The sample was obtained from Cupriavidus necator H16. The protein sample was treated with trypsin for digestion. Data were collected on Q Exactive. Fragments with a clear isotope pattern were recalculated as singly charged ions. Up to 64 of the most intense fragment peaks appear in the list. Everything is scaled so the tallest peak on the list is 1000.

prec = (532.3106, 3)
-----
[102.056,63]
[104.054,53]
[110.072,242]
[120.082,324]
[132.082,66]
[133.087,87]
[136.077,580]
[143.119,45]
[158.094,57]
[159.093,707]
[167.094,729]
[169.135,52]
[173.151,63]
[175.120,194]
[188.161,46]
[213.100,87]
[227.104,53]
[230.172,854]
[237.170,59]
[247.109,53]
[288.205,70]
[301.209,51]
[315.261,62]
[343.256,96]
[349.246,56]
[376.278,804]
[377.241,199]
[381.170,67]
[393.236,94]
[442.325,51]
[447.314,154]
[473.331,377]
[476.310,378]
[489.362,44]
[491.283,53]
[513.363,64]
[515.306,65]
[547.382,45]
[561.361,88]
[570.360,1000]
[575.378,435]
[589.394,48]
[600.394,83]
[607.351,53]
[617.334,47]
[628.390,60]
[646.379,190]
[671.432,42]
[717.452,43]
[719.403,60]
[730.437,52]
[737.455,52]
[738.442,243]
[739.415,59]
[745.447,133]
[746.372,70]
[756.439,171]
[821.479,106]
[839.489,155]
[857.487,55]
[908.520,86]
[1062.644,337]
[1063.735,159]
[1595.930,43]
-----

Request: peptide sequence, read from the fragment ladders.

The uncharged mass of the precursor at m/z 532.3106 (3+) is 1593.910 Da.

y series, reading in from the C-terminus, initial value water plus a proton (19.018):
y1 376.278: +357.260 = K(+229.16)
y2 570.360: +194.082 = H(+57.02)
y3 756.439: +186.079 = W
y4 857.487: +101.048 = T
Gap between the last y ion and the whole peptide (MH+): 737.43 = a stretch of undetermined residues

b series, reading in from the N-terminus, initial value a proton (1.007):
b1 377.241: +376.234 = F with the terminal +229.16
b2 476.310: +99.069 = V
b3 575.378: +99.068 = V
b4 738.442: +163.064 = Y
b5 839.489: +101.047 = T
Beyond the last b ion, up to the whole peptide (MH+, less water): 737.42 = a stretch of undetermined residues

Assigned peptide (tmt)-FVVYTWH(cam)K(tmt), theoretical mass 1593.907 Da.

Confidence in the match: high
Matched peaks:
Imm-H 110.072
Imm-F 120.082
Imm-Y 136.077
Imm-W 159.093
tag ion 230.172
a1 349.246
y1 376.278
b1 377.241
int WH(cam) 381.170
b2 476.310
a3 547.382
y2 570.360
b3 575.378
b4 738.442
y3-NH3 739.415
y3 756.439
b5-H2O 821.479
b5 839.489
y4 857.487